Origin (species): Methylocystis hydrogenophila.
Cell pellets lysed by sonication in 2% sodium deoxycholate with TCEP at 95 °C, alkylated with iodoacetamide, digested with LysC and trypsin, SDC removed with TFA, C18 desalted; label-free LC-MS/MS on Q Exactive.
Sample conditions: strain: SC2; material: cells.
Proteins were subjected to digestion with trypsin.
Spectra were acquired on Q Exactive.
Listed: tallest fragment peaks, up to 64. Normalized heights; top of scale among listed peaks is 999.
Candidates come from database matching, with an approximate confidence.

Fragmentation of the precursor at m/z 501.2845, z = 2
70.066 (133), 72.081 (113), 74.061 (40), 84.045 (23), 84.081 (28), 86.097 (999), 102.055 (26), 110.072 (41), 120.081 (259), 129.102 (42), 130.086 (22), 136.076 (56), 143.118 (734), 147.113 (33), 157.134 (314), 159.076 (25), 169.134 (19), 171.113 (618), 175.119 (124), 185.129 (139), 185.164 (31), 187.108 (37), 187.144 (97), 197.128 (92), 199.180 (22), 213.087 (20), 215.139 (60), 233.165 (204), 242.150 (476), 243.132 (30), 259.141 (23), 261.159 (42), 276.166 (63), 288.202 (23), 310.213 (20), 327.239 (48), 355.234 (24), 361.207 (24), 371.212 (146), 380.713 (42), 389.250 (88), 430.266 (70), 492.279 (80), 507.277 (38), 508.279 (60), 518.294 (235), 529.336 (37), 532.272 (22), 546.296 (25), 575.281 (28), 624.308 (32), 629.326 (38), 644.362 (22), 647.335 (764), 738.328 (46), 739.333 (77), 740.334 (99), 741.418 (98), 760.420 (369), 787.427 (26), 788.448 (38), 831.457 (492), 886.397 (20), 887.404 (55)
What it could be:
  GLAIEEITR (confidence 99%)
Monoisotopic mass: 1000.5553 Da; Precursor error: -0.9 ppm; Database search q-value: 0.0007; Observed mass: 1000.554 Da; Stretches of unproven order: G1-L2
Fragment matches: 86.097 -> imm(L/I), 647.335 -> y5, 143.118 -> a2, 171.113 -> b2, 831.457 -> y7, 242.150 -> b3, 760.420 -> y6, 157.134 -> internal LA-28, 518.294 -> y4, 185.129 -> internal LA, 175.119 -> y1, 187.144 -> internal IT-28, 197.128 -> internal IT-18, 389.250 -> y3, 492.279 -> p-18^2, 276.166 -> y2, 215.139 -> internal IT, 327.239 -> a4, 380.713 -> y6^2, 74.061 -> imm(T), 629.326 -> y5-18, 243.132 -> internal IE, 102.055 -> imm(E), 355.234 -> b4, 259.141 -> y2-17, 84.045 -> imm(E-18)
Another precursor seems to contribute: IFPDVPVSK/2 at m/z 501.29, with 147.113 -> y1, 261.159 -> b2, 430.266 -> y4, 529.336 -> y5, 644.362 -> y6, 741.418 -> y7